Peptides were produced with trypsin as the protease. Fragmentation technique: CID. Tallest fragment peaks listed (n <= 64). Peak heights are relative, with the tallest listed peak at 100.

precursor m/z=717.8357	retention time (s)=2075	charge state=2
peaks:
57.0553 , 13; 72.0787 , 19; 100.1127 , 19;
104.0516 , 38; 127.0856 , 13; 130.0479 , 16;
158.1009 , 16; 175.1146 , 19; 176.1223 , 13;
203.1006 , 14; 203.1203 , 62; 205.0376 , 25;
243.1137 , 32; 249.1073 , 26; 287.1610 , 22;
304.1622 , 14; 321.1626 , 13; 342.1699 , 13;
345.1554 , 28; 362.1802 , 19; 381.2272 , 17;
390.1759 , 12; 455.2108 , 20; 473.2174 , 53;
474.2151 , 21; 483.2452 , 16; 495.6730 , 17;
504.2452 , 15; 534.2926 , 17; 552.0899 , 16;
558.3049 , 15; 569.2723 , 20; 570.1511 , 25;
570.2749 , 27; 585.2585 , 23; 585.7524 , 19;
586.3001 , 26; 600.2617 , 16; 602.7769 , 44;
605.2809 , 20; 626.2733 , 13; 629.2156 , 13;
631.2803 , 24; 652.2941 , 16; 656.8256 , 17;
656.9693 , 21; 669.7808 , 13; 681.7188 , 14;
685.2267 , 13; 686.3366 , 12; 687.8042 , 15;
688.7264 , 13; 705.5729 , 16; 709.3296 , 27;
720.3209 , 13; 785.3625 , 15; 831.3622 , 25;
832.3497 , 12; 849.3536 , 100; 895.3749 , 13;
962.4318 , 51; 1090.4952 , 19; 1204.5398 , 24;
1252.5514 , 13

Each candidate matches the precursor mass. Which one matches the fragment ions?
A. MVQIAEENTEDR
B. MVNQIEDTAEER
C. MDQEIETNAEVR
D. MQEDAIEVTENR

MVNQIEDTAEER, listed as B. The number of matched b and y ions is 2 for A, 12 for B, 0 for C and 0 for D.

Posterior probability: 0.99
Annotation: 849.3536 (y7) | 203.1203 (a2) | 473.2174 (b4) | 962.4318 (y8) | 602.7769 (y10^2+) | 104.0516 (imm(M)) | 345.1554 (b3) | 709.3296 (precursor-17^2+) | 586.3001 (b5) | 831.3622 (y7-18) | 1204.5398 (y10) | 569.2723 (b5-17) | 455.2108 (b4-18) | 605.2809 (y5) | 72.0787 (imm(V)) | 1090.4952 (y9) | 504.2452 (y4) | 558.3049 (a5) | 304.1622 (y2) | 720.3209 (y6)